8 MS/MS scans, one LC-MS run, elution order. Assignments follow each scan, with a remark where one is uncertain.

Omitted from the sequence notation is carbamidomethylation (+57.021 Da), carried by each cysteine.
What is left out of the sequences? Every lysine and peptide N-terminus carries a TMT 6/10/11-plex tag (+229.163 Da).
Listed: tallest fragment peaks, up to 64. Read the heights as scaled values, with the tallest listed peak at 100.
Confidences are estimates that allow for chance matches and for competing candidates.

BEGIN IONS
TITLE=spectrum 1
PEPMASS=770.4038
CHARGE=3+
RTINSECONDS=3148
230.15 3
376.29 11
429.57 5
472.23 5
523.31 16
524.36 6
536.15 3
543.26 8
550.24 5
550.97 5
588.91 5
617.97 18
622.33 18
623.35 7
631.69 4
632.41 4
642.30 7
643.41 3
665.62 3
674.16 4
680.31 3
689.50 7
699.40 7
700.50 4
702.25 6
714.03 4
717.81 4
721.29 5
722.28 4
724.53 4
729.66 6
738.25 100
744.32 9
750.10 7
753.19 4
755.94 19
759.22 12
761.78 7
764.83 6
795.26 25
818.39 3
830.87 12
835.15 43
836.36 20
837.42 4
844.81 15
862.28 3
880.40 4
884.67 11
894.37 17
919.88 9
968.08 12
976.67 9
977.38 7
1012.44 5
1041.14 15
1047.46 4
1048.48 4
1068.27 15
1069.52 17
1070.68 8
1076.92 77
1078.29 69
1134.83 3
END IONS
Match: GANAVGYTNYPDNVVFK, carrying a sodium ion in place of a proton (+21.982 Da) at an undetermined site
Probability: 0.90
Source protein: Pyruvate carboxylase, mitochondrial (PC, P11498); Measured neutral mass: 2308.190 Da
Fragment annotation: 376.29 (y1) | 472.23 (b3) | 523.31 (y2) | 524.36 (y2 M+1) | 543.26 (b4) | 622.33 (y3) | 623.35 (y3 M+1) | 642.30 (b5) | 643.41 (b5 M+1) | 699.40 (b6) | 724.53 (y10++) | 738.25 (b12++) | 795.26 (b13++) | 844.81 (b14++) | 894.37 (b15++) | 919.88 (y14++) | 976.67 (y15++) | 1069.52 (y7) | 1070.68 (y7 M+1)

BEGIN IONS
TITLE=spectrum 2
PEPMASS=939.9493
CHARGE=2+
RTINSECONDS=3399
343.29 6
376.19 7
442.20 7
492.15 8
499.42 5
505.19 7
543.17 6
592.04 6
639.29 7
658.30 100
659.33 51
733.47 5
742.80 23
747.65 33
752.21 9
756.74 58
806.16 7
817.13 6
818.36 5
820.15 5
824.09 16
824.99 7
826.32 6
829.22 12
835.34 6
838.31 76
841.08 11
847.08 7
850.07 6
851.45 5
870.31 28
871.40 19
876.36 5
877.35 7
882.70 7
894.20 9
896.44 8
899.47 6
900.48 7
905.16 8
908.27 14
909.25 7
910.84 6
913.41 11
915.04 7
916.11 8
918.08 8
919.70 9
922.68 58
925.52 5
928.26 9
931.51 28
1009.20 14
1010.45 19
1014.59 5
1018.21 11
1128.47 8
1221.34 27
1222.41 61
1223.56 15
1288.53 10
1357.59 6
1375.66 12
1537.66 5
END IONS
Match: LVTDPDSGLCSHYW
Probability: 0.99
Bonds covered: 12 of 13; Source protein: Afadin (AFDN, P55196); Measured neutral mass: 1877.884 Da
Fragment annotation: 343.29 (b1) | 442.20 (b2) | 505.19 (y3) | 543.17 (b3) | 592.04 (y4) | 658.30 (b4) | 659.33 (b4 M+1) | 752.21 (y5) | 756.74 (b12++) | 838.31 (b13++) | 870.31 (b6) | 871.40 (b6 M+1) | 922.68 (y7) | 1009.20 (y8) | 1014.59 (b8) | 1221.34 (y10)

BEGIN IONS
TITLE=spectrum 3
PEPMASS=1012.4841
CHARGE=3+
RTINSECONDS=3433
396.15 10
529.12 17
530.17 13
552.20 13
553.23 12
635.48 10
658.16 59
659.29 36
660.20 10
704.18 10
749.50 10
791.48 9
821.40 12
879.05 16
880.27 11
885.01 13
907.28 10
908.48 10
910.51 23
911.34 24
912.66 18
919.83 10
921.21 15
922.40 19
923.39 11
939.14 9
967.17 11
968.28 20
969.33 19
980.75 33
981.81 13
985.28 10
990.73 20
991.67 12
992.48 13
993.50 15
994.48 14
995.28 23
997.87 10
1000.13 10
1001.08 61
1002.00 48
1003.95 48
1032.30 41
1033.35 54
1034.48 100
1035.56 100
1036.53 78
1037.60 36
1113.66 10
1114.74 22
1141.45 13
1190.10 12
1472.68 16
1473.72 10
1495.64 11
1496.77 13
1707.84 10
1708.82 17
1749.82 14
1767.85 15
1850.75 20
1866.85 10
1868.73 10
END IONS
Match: TPPPPAMIPM(+15.99)GPAYN(+0.98)GYPGGYPGDVDR as its M+2 isotope
Probability: 0.60
Measured neutral mass: 3034.430 Da (M+2 peak)
Fragment annotation: 658.16 (y6) | 821.40 (y7) | 919.83 (b16++) | 921.21 (b7) | 992.48 (b17-H2O++) | 1000.13 (y19++) | 1032.30 (y10) | 1034.48 (b8)

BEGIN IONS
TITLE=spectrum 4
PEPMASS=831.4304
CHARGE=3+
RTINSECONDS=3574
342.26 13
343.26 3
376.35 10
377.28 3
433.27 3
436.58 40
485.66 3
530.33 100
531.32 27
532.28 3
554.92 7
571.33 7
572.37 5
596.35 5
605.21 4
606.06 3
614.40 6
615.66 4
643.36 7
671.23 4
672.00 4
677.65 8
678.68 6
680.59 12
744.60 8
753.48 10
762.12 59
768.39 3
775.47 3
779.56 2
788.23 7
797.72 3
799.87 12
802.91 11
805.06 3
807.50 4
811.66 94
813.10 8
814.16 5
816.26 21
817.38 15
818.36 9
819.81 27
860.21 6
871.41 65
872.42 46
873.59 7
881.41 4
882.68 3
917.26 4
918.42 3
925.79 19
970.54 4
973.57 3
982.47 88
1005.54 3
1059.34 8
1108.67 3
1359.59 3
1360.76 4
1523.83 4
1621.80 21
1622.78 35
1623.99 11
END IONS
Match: SSPLGQNDN(+0.98)SEYVPMLPGK
Probability: 0.45
Alternative assignments: SSPLGQN(+0.98)DNSEYVPMLPGK (prob. 0.45); SSPLGQ(+0.98)NDNSEYVPMLPGK (prob. 0.05)
The peaks do not settle the modification site.
Source protein: Insulin receptor substrate 4 (IRS4, O14654); Measured neutral mass: 2491.269 Da
Fragment annotation for the leading candidate: 376.35 (y1) | 377.28 (y1 M+1) | 433.27 (y2) | 436.58 (y6++) | 530.33 (y3) | 531.32 (y3 M+1) | 596.35 (b4-H2O) | 614.40 (b4) | 680.59 (b11++) | 762.12 (b12++) | 811.66 (b13++) | 860.21 (b14++) | 871.41 (y6) | 872.42 (y6 M+1) | 925.79 (b15++) | 970.54 (y7) | 1059.34 (b18++) | 1359.59 (b11) | 1621.80 (b13)

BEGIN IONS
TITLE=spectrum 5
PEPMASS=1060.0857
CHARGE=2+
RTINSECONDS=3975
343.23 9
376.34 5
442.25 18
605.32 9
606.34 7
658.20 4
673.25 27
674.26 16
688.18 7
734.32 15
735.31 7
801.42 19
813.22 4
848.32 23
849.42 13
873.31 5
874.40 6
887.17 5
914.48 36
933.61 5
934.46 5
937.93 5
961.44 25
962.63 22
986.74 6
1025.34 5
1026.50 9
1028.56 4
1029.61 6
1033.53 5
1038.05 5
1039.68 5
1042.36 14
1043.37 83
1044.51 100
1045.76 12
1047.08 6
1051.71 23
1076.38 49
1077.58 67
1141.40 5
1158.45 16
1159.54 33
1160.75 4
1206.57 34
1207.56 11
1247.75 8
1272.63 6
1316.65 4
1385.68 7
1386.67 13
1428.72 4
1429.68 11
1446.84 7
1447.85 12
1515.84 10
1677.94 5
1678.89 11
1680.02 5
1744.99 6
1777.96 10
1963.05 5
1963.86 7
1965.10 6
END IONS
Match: LVYENIN(+0.98)GLSIPSASGVR
Probability: 0.99
Bonds covered: 9 of 17; Source protein: Fibroblast growth factor receptor substrate 2 (FRS2, Q8WU20); Measured neutral mass: 2118.157 Da
Fragment annotation: 343.23 (b1) | 442.25 (b2) | 605.32 (b3) | 673.25 (y7) | 734.32 (b4) | 735.31 (b4 M+1) | 848.32 (b5) | 849.42 (b5 M+1) | 873.31 (y9) | 961.44 (b6) | 1025.34 (y11-H2O) | 1026.50 (y11-NH3) | 1043.37 (y11) | 1051.71 (p-NH3++) | 1076.38 (b7) | 1141.40 (y12-NH3) | 1158.45 (y12) | 1316.65 (b10-NH3) | 1385.68 (y14) | 1428.72 (b11-H2O) | 1429.68 (b11-NH3) | 1446.84 (b11) | 1515.84 (a12)

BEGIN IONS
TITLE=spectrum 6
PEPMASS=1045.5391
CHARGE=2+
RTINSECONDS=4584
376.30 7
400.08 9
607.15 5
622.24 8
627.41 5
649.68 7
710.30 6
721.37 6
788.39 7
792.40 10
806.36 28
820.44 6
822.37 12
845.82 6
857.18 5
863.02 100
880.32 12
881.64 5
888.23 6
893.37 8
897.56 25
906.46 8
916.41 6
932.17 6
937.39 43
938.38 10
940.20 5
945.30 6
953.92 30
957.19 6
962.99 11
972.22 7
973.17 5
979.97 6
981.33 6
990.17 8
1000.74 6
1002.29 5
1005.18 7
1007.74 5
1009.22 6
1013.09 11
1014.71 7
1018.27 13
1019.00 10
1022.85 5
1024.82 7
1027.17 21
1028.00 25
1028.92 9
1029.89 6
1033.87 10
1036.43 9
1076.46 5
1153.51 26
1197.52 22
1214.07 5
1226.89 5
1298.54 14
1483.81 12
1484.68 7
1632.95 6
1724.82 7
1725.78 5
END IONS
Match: AVTGYTDPYTGQQISLF
Probability: 0.99
Bonds covered: 8 of 16; Source protein: Epiplakin (EPPK1, P58107); Measured neutral mass: 2089.064 Da
Fragment annotation: 400.08 (b2) | 607.15 (y5) | 721.37 (b5) | 792.40 (y7) | 822.37 (b6) | 893.37 (y8) | 937.39 (b7) | 938.38 (b7 M+1) | 1036.43 (p-H2O++) | 1153.51 (y10) | 1197.52 (b9) | 1298.54 (b10) | 1483.81 (b12) | 1484.68 (b12 M+1) | 1724.82 (b14) | 1725.78 (b14 M+1)

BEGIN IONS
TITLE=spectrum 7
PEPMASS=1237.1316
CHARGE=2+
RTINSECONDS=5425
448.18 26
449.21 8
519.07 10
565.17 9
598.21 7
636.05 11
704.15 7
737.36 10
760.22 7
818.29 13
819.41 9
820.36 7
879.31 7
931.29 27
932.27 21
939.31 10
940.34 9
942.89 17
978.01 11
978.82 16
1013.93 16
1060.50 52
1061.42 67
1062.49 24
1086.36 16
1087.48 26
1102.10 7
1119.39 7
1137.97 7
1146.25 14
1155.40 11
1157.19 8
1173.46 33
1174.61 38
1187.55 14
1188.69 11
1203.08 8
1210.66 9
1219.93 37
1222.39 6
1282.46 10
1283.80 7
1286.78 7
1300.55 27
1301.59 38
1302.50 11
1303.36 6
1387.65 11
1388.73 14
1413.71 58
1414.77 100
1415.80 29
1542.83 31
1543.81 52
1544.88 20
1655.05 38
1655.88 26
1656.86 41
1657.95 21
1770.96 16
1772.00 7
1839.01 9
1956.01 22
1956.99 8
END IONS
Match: ATYATSDFTLLELNNAANPAF
Probability: 0.99
Bonds covered: 12 of 20; Source protein: Protease 1 (P15636); Measured neutral mass: 2472.249 Da
Fragment annotation: 448.18 (y4) | 449.21 (y4 M+1) | 519.07 (y5) | 565.17 (b3) | 704.15 (y7) | 737.36 (b5) | 818.29 (y8) | 819.41 (y8 M+1) | 931.29 (y9) | 939.31 (b7) | 1060.50 (y10) | 1086.36 (b8) | 1173.46 (y11) | 1187.55 (b9) | 1188.69 (b9 M+1) | 1286.78 (y12) | 1300.55 (b10) | 1387.65 (y13) | 1413.71 (b11) | 1542.83 (b12)

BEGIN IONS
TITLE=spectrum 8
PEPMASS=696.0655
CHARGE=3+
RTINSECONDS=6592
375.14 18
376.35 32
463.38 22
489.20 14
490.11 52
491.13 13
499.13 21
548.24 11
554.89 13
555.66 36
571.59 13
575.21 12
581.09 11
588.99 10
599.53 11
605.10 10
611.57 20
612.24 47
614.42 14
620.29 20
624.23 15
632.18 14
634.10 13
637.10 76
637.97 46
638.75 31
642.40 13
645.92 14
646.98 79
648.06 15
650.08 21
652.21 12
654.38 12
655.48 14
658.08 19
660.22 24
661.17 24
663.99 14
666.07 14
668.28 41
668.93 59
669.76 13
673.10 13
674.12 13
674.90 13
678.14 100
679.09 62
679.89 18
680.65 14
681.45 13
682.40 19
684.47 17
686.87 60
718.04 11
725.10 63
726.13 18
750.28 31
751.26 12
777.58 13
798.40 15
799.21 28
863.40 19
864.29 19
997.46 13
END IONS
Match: QIEDPLAILILFDEAR as its M+1 isotope
Probability: 0.85
Bonds covered: 7 of 15; Source protein: Krev interaction trapped protein 1 (KRIT1, O00522); Measured neutral mass: 2085.175 Da (M+1 peak)
Fragment annotation: 375.14 (y3) | 490.11 (y4) | 491.13 (y4 M+1) | 555.66 (b8++) | 581.09 (y10++) | 612.24 (b9++) | 637.10 (y5) | 668.28 (b10++) | 725.10 (b11++) | 750.28 (y6) | 751.26 (y6 M+1) | 798.40 (b12++) | 863.40 (y7)

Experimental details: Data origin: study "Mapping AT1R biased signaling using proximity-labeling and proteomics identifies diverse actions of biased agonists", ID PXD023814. Species of origin: Homo sapiens. Recorded for this sample: material: cells (streptavidin-enriched proximity-labeled proteins); genotype: doxycycline-inducible AT1R-APEX overexpression; extract: biotin-streptavidin enrichment; method: TMT multiplexed labeling, Orbitrap. Digested with trypsin. Fragmented using CID. The fragment scans are low resolution (about ±0.5 m/z).